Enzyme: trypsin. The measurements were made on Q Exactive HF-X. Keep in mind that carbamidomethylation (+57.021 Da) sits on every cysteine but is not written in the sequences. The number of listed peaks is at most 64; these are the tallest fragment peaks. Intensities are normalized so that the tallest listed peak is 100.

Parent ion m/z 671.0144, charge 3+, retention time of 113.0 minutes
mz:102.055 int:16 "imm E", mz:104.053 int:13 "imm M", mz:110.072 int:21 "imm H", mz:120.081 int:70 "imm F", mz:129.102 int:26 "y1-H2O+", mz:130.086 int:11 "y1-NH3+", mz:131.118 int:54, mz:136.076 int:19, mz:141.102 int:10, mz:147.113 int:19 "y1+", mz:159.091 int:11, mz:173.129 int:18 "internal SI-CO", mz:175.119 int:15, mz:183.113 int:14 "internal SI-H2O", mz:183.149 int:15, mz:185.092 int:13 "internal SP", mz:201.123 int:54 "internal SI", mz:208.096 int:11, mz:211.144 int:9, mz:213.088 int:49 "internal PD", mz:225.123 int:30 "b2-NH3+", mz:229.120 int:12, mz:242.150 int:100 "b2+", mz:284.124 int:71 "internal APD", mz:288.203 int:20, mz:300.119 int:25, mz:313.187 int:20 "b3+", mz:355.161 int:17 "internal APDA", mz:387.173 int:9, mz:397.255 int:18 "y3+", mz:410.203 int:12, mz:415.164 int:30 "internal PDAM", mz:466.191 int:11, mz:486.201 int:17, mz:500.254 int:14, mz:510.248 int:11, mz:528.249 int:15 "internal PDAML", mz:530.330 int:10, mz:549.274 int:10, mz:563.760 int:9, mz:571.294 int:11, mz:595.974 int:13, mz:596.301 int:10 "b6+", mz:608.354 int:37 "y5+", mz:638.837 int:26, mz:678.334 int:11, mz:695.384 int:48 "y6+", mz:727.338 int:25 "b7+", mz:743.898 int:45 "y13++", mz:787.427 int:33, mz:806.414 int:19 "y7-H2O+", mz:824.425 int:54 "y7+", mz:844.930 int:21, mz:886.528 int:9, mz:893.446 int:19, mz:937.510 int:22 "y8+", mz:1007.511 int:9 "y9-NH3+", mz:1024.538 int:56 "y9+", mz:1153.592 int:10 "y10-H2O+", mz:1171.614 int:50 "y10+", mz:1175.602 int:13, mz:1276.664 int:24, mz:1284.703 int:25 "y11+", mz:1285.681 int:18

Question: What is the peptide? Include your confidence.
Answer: LQAPDAMLFSIESPNHLK
Certainty: 99%

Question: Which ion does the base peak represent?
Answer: It is b2+ at m/z 242.150: the first 2 residues (LQ), charge 1+.

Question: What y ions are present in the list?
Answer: y1, y3, y5, y6, y7, y8, y9, y10, y11 and y13.

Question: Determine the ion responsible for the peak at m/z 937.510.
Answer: mz=937.510; ion=y8+; description=the last 8 residues (IESPNHLK), charge 1+

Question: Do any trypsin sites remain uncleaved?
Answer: Missed sites: 0.